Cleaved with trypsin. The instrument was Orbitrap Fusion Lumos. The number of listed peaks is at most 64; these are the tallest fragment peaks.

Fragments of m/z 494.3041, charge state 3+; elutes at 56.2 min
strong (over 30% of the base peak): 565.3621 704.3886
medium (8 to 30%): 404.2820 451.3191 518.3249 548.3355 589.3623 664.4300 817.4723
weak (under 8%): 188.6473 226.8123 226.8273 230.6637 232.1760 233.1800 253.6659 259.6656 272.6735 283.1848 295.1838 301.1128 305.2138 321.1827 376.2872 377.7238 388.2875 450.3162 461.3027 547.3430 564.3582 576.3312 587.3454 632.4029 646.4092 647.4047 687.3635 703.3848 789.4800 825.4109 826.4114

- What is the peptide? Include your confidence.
  [TMTpro]-VNADIVNK[TMTpro] (prob. 0.99)

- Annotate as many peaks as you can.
  y2^2+ (283.1848), NAD internal (301.1128), intact tag (305.2138), a1 (376.2872), b1 (404.2820), y1 (451.3191), b2 (518.3249), y2-NH3 (548.3355), y2 (565.3621), b3 (589.3623), y3-NH3 (647.4047), y3 (664.4300), b4-NH3 (687.3635), b4 (704.3886), a5 (789.4800), b5 (817.4723)

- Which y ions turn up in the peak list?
  y1, y2 and y3.

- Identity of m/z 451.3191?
  Peak at m/z 451.3191, assigned y1: the last residue (K), charge 1+.

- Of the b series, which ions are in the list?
  b1, b2, b3, b4 and b5.